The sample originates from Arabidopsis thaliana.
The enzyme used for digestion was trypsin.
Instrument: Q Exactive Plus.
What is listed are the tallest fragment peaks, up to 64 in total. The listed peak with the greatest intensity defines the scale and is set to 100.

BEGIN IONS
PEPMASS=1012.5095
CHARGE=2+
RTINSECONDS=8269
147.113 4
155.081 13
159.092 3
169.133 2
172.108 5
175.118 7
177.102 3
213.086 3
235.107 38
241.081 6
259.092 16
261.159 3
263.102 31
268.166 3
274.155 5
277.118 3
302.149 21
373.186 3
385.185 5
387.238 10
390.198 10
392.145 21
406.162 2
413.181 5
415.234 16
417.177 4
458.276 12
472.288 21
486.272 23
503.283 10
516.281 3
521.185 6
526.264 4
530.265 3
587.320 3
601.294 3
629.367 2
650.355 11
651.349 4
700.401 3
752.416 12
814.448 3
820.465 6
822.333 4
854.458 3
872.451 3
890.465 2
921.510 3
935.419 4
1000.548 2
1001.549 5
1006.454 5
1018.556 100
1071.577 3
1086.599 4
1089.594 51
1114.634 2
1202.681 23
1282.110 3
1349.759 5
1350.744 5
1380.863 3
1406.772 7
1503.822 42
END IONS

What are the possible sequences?
DFEEPGFLAPTGLFLGGEK (prob. 0.99)

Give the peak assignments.
147.113 y1
390.198 y4
503.283 y5
650.355 y6
820.465 y8
921.510 y9
1018.556 y10
1089.594 y11
1202.681 y12
1349.759 y13
1406.772 y14
1503.822 y15
752.416 y15^2+
263.102 b2
392.145 b3
521.185 b4
822.333 b7
935.419 b8
1006.454 b9
1000.548 y10-H2O
1001.549 y10-NH3
1071.577 y11-H2O
872.451 y17-H2O^2+
235.107 a2
155.081 int PG
241.081 int EE-H2O
259.092 int EE
261.159 int FL
277.118 int FE
302.149 int PGF
406.162 int FEE
415.234 int PGFL
486.272 int PGFLA
516.281 int PTGLF
629.367 int PTGLFL

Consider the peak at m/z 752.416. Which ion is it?
The peak at m/z 752.416 comes from y15^2+, that is, the last 15 residues (PGFLAPTGLFLGGEK), charge 2+.